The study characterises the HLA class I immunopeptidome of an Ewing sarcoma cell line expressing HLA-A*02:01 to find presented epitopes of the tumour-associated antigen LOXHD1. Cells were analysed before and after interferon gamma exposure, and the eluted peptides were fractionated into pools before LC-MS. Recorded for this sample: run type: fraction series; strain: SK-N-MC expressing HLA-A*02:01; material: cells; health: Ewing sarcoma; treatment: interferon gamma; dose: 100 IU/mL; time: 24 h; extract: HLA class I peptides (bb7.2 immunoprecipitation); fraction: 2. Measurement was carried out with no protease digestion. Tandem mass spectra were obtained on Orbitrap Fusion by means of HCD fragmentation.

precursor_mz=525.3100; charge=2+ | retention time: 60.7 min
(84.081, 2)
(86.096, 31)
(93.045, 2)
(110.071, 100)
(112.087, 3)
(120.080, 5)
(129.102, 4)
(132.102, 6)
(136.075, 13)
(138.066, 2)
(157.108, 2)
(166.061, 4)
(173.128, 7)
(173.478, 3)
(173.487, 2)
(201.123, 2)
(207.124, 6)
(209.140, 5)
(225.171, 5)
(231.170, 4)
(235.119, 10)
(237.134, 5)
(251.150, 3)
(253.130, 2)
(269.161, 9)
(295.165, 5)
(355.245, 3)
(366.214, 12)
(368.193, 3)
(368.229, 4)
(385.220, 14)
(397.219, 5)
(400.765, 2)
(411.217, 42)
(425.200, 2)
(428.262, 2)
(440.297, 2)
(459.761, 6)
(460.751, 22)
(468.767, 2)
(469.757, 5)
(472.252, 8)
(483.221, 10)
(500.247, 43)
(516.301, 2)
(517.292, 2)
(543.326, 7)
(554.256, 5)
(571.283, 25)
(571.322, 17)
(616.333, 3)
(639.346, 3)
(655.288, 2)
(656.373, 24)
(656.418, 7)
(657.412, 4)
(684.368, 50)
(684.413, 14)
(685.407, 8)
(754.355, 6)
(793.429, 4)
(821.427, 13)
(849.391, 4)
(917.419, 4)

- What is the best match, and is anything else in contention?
  RIDSVIPHI, probability 0.99

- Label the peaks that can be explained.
  - 86.096: immonium L/I
- 110.071: immonium H
- 112.087: immonium R-NH3
- 132.102: y1
- 251.150: y2-H2O
- 269.161: y2
- 366.214: y3
- 368.193: b3-NH3
- 385.220: b3
- 459.761: b8^2
- 472.252: b4
- 516.301: precursor-H2O^2
- 543.326: a5
- 571.322: b5
Looks chimeric with: RLDDAIHVL (2+), giving y2 231.170, y3 368.229, b4 500.247, b5 571.283, b6 684.368, b7 821.427